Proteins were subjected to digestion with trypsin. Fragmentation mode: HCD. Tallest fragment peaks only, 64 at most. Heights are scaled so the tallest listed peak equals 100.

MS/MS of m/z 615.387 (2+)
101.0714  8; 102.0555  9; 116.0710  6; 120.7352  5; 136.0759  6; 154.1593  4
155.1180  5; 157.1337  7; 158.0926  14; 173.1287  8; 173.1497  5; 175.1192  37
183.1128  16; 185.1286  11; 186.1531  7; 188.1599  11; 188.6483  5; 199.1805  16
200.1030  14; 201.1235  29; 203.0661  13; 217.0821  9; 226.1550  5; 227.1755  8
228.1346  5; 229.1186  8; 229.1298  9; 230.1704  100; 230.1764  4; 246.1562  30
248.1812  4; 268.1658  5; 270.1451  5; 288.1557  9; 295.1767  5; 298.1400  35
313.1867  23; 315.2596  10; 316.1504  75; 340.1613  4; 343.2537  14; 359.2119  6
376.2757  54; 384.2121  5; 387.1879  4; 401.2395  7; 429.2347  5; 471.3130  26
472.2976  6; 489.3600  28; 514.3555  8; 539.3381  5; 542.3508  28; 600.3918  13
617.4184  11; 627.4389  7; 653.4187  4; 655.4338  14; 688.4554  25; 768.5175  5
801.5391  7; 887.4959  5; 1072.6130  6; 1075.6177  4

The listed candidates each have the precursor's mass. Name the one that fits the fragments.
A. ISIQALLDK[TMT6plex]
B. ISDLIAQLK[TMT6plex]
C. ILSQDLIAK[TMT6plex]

Answer: B, ISDLIAQLK[TMT6plex].

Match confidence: 99%
Peak labels:
mz,ion
101.0714,imm Q
173.1287,a2
183.1128,b2-H2O
201.1235,b2
230.1704,cleaved tag
288.1557,a3
298.1400,b3-H2O
313.1867,int(IAQ)
316.1504,b3
376.2757,y1
401.2395,a4
429.2347,b4
489.3600,y2
600.3918,y3-NH3
617.4184,y3
688.4554,y4
801.5391,y5